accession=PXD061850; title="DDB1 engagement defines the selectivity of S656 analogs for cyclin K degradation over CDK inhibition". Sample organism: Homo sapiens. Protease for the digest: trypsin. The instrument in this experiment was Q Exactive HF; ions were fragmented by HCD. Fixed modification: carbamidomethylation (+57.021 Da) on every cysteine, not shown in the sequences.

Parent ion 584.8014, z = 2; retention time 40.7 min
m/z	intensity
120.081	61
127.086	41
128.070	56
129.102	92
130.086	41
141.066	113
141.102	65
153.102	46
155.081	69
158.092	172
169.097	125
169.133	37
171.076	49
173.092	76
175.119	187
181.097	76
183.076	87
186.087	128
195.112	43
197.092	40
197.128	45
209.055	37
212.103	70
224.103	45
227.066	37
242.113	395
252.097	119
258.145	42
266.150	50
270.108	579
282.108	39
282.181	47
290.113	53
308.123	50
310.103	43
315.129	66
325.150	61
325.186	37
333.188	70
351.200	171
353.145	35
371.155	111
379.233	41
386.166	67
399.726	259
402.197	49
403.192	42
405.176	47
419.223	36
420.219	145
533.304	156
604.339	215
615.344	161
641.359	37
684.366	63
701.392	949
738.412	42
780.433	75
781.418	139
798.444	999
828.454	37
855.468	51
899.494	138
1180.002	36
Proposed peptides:
* (+26)-ENTPPALSGTR (fairly high, 85%)
PTMs: an acetaldehyde adduct on the N-terminus | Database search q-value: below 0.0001 | Protein match: Ribonucleoside-diphosphate reductase subunit M2 (RRM2, P31350) | Position in protein: 31-41 | Species: Homo sapiens | Precursor neutral mass: 1167.588 Da | Order taken from the database: E1-N2, G9-T10
Fragment ions:
y1 175.119
y3 333.188
y4 420.219
y5 533.304
y6 604.339
y7 701.392
y7++ 351.200
y8 798.444
y8++ 399.726
y9 899.494
b2 270.108
b3 371.155
y1-NH3 158.092
y4-NH3 403.192
y7-NH3 684.366
y8-H2O 780.433
y8-NH3 781.418
b2-H2O 252.097
b3-H2O 353.145
a1 128.070
a2 242.113
int(PA-CO) 141.102
int(PA) 169.097
int(PP) 195.112
int(LSG) 258.145
int(PPA) 266.150
int(PAL) 282.181
int(PPAL) 379.233